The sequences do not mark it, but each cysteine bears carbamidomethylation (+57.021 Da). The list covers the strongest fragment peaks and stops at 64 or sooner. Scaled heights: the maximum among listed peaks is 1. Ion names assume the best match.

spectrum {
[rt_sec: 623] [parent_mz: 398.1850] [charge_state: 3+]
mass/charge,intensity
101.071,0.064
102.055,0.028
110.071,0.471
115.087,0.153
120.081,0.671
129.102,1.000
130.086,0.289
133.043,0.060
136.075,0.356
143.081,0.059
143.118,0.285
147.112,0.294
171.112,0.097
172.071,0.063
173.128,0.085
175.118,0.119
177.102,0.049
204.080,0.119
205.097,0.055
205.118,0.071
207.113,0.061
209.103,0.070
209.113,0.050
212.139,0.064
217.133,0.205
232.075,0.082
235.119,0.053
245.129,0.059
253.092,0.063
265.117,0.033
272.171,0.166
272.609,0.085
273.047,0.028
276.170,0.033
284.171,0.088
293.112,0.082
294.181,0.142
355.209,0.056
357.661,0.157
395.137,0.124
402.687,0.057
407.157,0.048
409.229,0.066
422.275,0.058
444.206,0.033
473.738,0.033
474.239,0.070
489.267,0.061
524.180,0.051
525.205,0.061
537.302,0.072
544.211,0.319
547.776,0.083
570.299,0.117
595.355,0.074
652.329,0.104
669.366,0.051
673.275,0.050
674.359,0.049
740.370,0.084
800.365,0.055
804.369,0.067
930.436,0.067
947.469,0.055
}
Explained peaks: 129.102 y1-H2O; 110.071 immonium H; 136.075 immonium Y; 147.112 y1; 130.086 y1-NH3; 395.137 b3; 204.080 a2; 570.299 y5; 284.171 y2; 232.075 b2; 101.071 immonium Q; 133.043 a1; 355.209 y3; 669.366 y6; 524.180 b4; 444.206 internal-EVSQ; 102.055 immonium E
Best hit: CAYEVSQAHK - 99%
Molecular formula: C50H77N15O17S
Calculated monoisotopic mass: 1191.5343 Da
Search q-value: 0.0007
Species: Homo sapiens
Precursor neutral mass: 1191.533 Da

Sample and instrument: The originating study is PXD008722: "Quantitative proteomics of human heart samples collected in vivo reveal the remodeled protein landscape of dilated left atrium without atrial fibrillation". The sample was prepared from Homo sapiens. Deep label-free proteomics of cardiac biopsies taken during mitral valve surgery from patients with mitral valve regurgitation and dilated left atrium but no atrial fibrillation, comparing right atrium, left atrium and left ventricle. These runs cover only right atrial biopsies from three individuals, each pre-fractionated into 12 high-pH fractions. The sample: material: right atrium biopsy; clinical group: mitral valve regurgitation; fraction: 3. Proteolysis was carried out with trypsin. Fragmentation by HCD; spectra measured on Q Exactive.